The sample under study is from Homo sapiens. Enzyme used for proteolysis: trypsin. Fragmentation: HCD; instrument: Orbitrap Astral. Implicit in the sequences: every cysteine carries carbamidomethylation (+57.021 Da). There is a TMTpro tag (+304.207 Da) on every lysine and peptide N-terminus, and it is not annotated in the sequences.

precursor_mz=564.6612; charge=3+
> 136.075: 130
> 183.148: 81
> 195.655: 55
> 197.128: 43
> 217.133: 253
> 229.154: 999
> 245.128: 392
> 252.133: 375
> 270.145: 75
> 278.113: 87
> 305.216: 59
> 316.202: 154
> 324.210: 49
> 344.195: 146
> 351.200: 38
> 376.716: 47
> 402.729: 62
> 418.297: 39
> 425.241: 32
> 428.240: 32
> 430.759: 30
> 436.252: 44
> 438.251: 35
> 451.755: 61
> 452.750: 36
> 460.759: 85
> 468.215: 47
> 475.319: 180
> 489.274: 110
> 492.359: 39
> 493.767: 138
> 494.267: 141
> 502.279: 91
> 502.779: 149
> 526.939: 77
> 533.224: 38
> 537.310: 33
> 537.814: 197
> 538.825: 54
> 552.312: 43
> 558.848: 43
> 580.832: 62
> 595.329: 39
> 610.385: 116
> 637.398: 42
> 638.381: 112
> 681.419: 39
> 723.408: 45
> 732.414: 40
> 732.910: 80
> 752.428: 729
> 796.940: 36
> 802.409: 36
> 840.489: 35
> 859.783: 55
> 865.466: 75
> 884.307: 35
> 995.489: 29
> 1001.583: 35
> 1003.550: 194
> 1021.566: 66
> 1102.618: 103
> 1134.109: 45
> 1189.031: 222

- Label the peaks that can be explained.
  y2	229.15
b4	752.43
int. PAT-H2O	252.13
b7-H2O	1003.55
b2	475.32
int. VPF	344.20
imm(Y)	136.08
a3	610.39
b3	638.38
b8-H2O	1102.62
int. PAT	270.15
b7	1021.57
tag ion	305.22
b1	418.30

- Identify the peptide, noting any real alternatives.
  {"IGYNPATVPFVPI": "99%"}